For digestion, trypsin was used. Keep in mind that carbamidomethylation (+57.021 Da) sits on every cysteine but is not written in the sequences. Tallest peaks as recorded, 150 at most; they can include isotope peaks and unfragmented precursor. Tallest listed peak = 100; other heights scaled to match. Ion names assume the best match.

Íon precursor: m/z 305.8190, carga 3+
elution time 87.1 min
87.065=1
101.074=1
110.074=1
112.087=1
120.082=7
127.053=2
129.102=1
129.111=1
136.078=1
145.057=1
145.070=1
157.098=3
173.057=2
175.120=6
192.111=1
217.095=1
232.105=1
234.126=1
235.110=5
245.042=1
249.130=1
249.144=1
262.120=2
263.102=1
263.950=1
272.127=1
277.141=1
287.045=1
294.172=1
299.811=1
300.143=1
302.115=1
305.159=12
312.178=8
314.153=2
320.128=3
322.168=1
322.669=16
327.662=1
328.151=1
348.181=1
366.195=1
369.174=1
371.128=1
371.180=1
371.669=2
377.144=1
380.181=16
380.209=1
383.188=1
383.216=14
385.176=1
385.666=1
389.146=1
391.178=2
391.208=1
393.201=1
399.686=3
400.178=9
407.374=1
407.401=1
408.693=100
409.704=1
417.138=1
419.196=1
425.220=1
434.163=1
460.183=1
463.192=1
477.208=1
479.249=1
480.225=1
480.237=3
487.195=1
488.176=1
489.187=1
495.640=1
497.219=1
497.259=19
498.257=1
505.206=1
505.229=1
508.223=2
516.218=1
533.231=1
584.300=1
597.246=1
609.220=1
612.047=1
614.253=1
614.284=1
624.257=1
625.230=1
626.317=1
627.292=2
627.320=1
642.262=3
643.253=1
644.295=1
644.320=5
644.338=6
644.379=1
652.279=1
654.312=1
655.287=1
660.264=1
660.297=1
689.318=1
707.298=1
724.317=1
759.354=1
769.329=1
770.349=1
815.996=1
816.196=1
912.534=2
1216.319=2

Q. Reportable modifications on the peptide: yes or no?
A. Modifications to report: none.

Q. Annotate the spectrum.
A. 175.12 = y(1), 312.18 = y(2), 383.22 = y(3), 192.11 = y(3)^2, 497.26 = y(4), 249.13 = y(4)^2, 644.32 = y(5), 322.67 = y(5)^2, 759.35 = y(6), 380.18 = y(6)^2, 408.69 = y(7)^2, 157.10 = b(2), 272.13 = b(3), 419.20 = b(4), 533.23 = b(5), 366.20 = y(3)-NH3, 479.25 = y(4)-H2O, 480.24 = y(4)-NH3, 627.29 = y(5)-NH3, 314.15 = y(5)-NH3^2, 371.18 = y(6)-H2O^2, 371.67 = y(6)-NH3^2, 399.69 = y(7)-H2O^2, 400.18 = y(7)-NH3^2, 516.22 = b(5)-NH3, 724.32 = b(7)-NH3, 129.10 = a(2), 300.14 = parent-NH3^3, 173.06 = internal-GD, 234.13 = internal-FN-CO, 235.11 = internal-DF-CO, 262.12 = internal-FN, 263.10 = internal-DF, 377.14 = internal-DFN, 110.07 = imm(H), 112.09 = imm(R-NH3), 120.08 = imm(F), 498.26 = y(4)+i

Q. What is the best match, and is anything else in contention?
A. {"VGDFNAHR": "very strong"}

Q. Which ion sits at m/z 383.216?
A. The ion observed at m/z 383.216 is y(3). It represents the last 3 residues (AHR), charge 1+.

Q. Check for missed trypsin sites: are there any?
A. No missed sites.

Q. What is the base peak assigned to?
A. For m/z 408.693, the assignment is y(7)^2: the last 7 residues (GDFNAHR), charge 2+.